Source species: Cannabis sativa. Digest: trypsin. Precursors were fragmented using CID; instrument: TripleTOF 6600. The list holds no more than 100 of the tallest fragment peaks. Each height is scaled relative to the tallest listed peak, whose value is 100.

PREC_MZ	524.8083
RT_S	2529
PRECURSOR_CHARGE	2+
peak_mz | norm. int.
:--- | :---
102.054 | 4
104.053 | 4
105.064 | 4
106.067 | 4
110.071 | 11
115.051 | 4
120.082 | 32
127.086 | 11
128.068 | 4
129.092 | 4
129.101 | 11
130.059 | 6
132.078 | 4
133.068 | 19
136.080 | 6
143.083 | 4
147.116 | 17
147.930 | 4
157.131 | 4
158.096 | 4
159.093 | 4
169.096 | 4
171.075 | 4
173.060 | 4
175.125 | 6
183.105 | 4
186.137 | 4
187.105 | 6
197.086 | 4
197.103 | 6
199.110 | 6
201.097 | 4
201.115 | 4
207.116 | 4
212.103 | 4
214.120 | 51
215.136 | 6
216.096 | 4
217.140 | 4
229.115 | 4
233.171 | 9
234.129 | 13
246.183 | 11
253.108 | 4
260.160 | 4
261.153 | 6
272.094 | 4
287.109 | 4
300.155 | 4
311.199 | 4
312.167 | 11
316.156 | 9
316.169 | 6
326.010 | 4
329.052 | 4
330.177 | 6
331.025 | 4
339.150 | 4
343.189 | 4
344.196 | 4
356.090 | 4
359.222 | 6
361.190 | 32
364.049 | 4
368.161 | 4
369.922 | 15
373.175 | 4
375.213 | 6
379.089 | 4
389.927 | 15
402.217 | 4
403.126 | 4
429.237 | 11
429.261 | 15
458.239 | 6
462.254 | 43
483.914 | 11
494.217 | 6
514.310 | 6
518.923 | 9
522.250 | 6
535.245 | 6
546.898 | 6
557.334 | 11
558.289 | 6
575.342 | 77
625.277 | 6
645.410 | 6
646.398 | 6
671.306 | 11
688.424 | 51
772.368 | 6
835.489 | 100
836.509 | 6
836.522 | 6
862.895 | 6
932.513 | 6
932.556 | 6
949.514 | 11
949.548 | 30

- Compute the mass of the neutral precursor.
  It comes to 1047.602 Da, via (m/z − 1.00728) × 2.

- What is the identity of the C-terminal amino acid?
  It is lysine (K).

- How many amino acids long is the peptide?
  9 residues.

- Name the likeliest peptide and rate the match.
  - VNFLLSEVK, 99%

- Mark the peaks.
  246.183  y2
462.254  y4
575.342  y5
688.424  y6
835.489  y7
949.548  y8
214.120  b2
361.190  b3
557.334  y5-H2O
932.513  y8-NH3
429.237  LSEV internal
102.054  Imm-E
120.082  Imm-F